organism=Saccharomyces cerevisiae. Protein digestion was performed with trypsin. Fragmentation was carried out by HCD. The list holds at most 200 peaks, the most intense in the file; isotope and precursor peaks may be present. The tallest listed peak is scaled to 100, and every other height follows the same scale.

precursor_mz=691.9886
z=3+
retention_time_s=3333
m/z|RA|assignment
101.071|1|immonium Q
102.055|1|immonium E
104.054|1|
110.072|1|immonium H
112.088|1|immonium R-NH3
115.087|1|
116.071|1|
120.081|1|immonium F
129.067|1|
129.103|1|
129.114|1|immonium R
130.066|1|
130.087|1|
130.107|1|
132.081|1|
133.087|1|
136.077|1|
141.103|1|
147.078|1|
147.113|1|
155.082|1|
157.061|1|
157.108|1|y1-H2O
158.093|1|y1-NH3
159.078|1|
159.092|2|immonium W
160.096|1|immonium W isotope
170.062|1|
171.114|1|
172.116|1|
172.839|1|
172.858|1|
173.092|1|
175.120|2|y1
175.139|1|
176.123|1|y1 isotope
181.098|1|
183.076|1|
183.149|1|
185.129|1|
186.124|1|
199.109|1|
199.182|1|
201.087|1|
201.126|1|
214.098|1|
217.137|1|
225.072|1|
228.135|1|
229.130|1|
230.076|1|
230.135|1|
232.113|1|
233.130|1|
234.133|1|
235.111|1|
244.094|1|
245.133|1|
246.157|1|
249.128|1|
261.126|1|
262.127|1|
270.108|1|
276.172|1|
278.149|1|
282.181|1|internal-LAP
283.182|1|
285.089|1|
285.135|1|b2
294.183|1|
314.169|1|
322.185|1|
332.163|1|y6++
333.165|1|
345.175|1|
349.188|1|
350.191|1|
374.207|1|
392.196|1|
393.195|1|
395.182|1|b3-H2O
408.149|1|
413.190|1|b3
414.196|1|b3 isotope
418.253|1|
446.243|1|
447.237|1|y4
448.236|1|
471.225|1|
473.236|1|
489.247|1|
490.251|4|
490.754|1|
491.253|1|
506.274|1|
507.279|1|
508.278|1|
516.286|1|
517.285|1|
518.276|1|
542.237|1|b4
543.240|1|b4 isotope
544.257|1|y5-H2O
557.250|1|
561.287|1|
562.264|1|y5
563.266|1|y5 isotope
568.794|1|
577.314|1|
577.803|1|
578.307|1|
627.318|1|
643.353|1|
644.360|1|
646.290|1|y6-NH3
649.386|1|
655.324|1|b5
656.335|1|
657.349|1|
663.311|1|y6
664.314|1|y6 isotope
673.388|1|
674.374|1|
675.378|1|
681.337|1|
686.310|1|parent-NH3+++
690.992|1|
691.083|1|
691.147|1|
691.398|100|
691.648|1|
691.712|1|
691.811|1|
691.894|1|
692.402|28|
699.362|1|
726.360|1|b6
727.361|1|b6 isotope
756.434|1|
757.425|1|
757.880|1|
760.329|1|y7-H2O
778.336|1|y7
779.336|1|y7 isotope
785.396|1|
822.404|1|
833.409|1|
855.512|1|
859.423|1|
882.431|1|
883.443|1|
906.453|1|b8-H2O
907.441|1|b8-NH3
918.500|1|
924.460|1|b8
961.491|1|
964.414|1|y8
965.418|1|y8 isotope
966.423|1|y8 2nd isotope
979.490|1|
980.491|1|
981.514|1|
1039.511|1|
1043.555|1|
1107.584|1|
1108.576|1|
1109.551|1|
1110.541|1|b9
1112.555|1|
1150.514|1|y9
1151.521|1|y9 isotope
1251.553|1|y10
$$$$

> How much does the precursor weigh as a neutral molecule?
It is 2072.944 Da, since (m/z − 1.00728) × 3 gives that value.

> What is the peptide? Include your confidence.
  HFQELAPTWWDTDGSQR	99%